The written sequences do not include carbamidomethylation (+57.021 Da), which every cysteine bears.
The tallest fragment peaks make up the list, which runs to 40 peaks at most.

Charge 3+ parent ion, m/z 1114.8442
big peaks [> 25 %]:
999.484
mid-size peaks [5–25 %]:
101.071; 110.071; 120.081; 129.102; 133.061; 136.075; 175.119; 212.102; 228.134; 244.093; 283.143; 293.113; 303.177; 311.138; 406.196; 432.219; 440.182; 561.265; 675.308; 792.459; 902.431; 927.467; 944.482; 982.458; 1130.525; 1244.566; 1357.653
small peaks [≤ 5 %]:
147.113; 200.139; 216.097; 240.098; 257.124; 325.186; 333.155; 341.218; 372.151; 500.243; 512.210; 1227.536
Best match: (carb)-ADNNFNKEQQNAFYEILNM(ox)PNLNEEQR (long shot); ADNNFNK(carb)EQQNAFYEILNM(ox)PNLNEEQR (long shot)
Fragment ions (first sequence):
175.12 → y1 +R
303.18 → y2 +Q
432.22 → y3 +E
561.27 → y4 +E
675.31 → y5 +N
902.43 → y7 +NL
999.48 → y8 +P
500.24 → y8++
982.46 → y8-NH3
200.14 → LN-CO internal
212.10 → PN internal
216.10 → NE-CO internal
228.13 → LN internal
244.09 → NE internal
257.12 → QQ internal
283.14 → FY-CO internal
293.11 → YE internal
311.14 → FY internal
325.19 → PNL internal
333.16 → NAF internal
341.22 → ILN internal
406.20 → YEI internal
440.18 → FYE internal
101.07 → imm(Q)
120.08 → imm(F)
136.08 → imm(Y)

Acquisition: The sample was prepared from Mus musculus. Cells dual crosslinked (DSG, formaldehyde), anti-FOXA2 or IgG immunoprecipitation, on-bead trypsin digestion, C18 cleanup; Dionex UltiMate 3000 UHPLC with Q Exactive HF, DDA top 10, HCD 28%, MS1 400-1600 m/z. Sample details: strain: Fh1-/- clone 1 cell line; material: cells; genotype: Fh1 knockout; time: 48 hours culture; extract: RIME immunoprecipitation, on-bead tryptic digest. Digestion enzyme: trypsin. Note that the data were acquired on Q Exactive HF with HCD fragmentation.